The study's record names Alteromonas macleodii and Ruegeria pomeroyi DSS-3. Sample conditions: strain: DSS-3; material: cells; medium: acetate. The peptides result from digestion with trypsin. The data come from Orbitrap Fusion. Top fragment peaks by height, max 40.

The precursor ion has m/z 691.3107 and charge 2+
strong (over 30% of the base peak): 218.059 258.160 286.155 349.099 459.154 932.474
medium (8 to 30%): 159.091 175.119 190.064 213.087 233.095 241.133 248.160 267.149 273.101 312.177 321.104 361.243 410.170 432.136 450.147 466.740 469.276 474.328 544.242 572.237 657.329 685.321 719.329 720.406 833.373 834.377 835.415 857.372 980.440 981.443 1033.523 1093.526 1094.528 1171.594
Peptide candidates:
1. C[Carbamidomethyl]GMTPDMDLLTK (confident)
Calculated monoisotopic mass: 1380.6087 Da
Explained intensity: 59%
Cleavages seen: 7 of 11
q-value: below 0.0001
Organism: Ruegeria pomeroyi
Order not shown by the fragments: C1-G2, D6-D8, T11-K12
What each peak is: [(190.064, "a2"), (213.087, "int. PD"), (218.059, "b2"), (233.095, "int. MT"), (248.160, "y2"), (321.104, "a3"), (349.099, "b3"), (361.243, "y3"), (432.136, "b4-H2O"), (450.147, "b4"), (459.154, "int. PDMD"), (466.740, "y8²⁺"), (474.328, "y4"), (572.237, "int. PDMDL"), (685.321, "int. PDMDLL"), (835.415, "y7"), (932.474, "y8"), (1033.523, "y9")]
Probably co-isolated: WVIFNGEAEASR, 2+, precursor 689.84. Ions: y1 175.119, b2 286.155, y7 719.329, y8 833.373, y9 980.440, y10 1093.526